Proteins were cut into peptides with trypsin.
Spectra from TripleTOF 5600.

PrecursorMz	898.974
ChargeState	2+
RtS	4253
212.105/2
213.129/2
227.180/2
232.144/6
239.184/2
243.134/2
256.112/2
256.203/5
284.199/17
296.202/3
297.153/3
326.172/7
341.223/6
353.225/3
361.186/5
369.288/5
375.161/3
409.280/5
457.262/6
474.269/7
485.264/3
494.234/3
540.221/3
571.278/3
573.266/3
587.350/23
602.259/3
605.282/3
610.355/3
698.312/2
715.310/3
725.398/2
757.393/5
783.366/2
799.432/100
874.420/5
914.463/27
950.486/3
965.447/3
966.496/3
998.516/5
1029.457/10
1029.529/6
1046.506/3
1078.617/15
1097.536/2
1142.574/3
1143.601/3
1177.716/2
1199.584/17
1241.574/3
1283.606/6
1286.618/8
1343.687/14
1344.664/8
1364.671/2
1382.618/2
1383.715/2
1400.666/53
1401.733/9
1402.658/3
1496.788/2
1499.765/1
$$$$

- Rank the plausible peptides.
  IGIIGGSGLDDPDILEGR
How sure: 99%
Next best: none

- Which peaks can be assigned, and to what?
  y2 = 232.14, int LE = 243.13, a3 = 256.20, b3 = 284.20, int PDI = 326.17, int GIIG = 341.22, y3 = 361.19, y4 = 474.27, y5 = 587.35, y15²⁺ = 757.39, y7 = 799.43, y8 = 914.46, b11 = 998.52, y10 = 1142.57, y11 = 1199.58, y12 = 1286.62, y14 = 1400.67

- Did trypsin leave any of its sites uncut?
  No missed cleavages.